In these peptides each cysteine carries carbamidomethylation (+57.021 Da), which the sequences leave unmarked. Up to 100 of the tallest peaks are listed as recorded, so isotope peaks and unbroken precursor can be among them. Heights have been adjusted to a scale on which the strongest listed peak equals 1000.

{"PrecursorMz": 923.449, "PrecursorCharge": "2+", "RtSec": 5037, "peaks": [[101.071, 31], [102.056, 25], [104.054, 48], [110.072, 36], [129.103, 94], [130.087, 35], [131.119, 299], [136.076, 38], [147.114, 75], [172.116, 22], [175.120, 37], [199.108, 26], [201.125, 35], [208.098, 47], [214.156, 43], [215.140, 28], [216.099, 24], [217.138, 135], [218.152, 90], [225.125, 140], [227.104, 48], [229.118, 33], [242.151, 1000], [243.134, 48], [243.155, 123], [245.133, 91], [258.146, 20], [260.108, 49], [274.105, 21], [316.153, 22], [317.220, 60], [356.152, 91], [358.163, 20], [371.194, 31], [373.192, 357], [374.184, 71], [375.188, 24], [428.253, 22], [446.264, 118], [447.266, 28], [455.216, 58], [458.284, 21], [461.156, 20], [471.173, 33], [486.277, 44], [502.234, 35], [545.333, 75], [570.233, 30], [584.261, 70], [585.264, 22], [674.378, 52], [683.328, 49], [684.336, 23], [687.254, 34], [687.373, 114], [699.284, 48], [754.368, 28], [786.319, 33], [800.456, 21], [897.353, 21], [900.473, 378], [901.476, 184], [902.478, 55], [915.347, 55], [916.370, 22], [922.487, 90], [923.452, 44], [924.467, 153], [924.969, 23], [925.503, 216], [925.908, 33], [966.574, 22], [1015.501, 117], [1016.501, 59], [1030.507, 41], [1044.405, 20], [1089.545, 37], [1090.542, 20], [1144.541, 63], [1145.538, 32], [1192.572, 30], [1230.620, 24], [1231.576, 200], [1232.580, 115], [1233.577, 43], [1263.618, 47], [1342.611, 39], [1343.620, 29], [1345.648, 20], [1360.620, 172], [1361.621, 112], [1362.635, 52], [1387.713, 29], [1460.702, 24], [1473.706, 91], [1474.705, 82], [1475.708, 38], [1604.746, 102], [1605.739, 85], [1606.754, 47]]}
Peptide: LQMLESEDPEEVEVAK (prob. 0.99)
Molecular formula: C78H128N18O31S
Calculated monoisotopic mass: 1844.8714 Da
Intensity explained: 73%
Bonds covered: 13 of 15
Protein match: DNA-directed RNA polymerase (RPO41, A0A1D8PCA4)
Taxon: Candida albicans
Measured neutral mass: 1844.883 Da
Residues whose order the peaks leave open: L1-Q2, P9-E10
Peak identities:
ion	m/z
imm(Q)	101.071
imm(E)	102.056
imm(M)	104.054
y1-H2O	129.103
y1-NH3	130.087
y1	147.114
int. PE-CO	199.108
y2-NH3	201.125
a2	214.156
int. LE-CO	215.140
int. ML-CO	217.138
y2	218.152
b2-NH3	225.125
int. PE	227.104
int. EV	229.118
b2	242.151
int. LE	243.134
b2 M+1	243.155
int. ML	245.133
int. QM	260.108
y3	317.220
int. EEV	358.163
b3	373.192
y4-H2O	428.253
y4	446.264
y4 M+1	447.266
int. PEEV	455.216
a4	458.284
int. ESED	461.156
int. EDPE	471.173
b4	486.277
int. QMLE	502.234
y5	545.333
int. PEEVE	584.261
int. PEEVE M+1	585.264
y6	674.378
int. PEEVEV	683.328
int. PEEVEV M+1	684.336
y8	900.473
y8 M+1	901.476
y8 M+2	902.478
prec^2	923.452
y9	1015.501
y9 M+1	1016.501
y10	1144.541
y10 M+1	1145.538
y11	1231.576
y11 M+1	1232.580
y11 M+2	1233.577
y12-H2O	1342.611
y12-H2O M+1	1343.620
y12	1360.620
y12 M+1	1361.621
y12 M+2	1362.635
y13	1473.706
y13 M+1	1474.705
y13 M+2	1475.708
y14	1604.746
y14 M+1	1605.739
y14 M+2	1606.754

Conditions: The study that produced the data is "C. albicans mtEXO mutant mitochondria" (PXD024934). The specimen is from Candida albicans. Sample details: material: isolated mitochondria; extract: FASP trypsin digest. The proteins had been digested by trypsin. Mass spectrometer: LTQ Orbitrap Elite. Fragmentation method: HCD.